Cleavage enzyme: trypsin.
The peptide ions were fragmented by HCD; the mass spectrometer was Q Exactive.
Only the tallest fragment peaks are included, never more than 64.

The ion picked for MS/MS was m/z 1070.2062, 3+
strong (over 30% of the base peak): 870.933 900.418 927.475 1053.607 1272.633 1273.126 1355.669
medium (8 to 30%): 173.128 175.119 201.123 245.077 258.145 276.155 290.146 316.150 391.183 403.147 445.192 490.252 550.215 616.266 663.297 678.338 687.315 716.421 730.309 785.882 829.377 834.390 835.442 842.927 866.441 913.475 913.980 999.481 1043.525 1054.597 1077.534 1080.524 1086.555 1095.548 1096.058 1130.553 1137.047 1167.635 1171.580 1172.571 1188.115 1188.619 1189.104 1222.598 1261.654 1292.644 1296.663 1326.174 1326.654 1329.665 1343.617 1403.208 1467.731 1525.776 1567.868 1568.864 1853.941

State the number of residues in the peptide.
Residue count: 29.

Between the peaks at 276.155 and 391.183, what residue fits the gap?
Observed difference: 115.028. Matching residue: aspartate (D). Residue mass: 115.027.

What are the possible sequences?
SLDELEFGKPYGPHLGIPQSPDDLLVDEK (prob. 99%)

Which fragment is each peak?
173.13 a2 | 201.12 b2 | 245.08 internal DE | 258.15 y2-H2O | 276.16 y2 | 316.15 b3 | 391.18 y3 | 445.19 b4 | 490.25 y4 | 678.34 y12 2+ | 687.32 b6 | 716.42 y6 | 785.88 b14 2+ | 834.39 b7 | 870.93 b16 2+ | 927.48 b17 2+ | 1043.53 y9 | 1086.56 y20-H2O 2+ | 1095.55 y20 2+ | 1096.06 y20 2+ M+1 | 1130.55 y10 | 1188.12 y22 2+ | 1188.62 y22 2+ M+1 | 1261.65 y23 2+ | 1326.17 y24 2+ | 1355.67 y12 | 1525.78 y14 | 1853.94 b17
Probably mixed in: DTGEFITVATTRPETMLGDTAVAVNPNDDR, charge 3, m/z 1069.51; its peaks: 175.12 y1 | 290.15 y2 | 403.15 b4 | 550.22 b5 | 616.27 y5 | 663.30 b6 | 730.31 y6 | 829.38 y7 | 900.42 y8 | 999.48 y9 | 1292.64 b12 | 1343.62 y13